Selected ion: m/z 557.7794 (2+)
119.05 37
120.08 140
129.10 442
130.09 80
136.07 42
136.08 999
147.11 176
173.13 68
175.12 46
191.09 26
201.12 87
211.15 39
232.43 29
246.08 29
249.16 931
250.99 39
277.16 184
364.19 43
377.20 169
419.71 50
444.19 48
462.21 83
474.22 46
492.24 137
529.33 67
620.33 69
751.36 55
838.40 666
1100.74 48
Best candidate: YLSMKDTEK (confidence 99%)
PTMs: none; Molecular formula: C48H79N11O17S; Precursor error: +5.9 ppm; Explained intensity: 88%; Cleavages seen: 6 of 8; Protein match: Pleckstrin (PLEK, P08567); Precursor neutral mass: 1113.544 Da; Order taken from the database: Y1-L2, T7-E8
Peaks accounted for: y1-H2O (129.10), y1-NH3 (130.09), imm. Y (136.08), y1 (147.11), int(LS-CO) (173.13), int(LS) (201.12), a2 (249.16), b2 (277.16), b3 (364.19), y3 (377.20), y7²⁺ (419.71), int(SMKD) (462.21), y4-H2O (474.22), y4 (492.24), y5 (620.33), y6 (751.36), y7 (838.40)

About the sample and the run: Biological source: Homo sapiens. For these spectra the fragmentation method was HCD.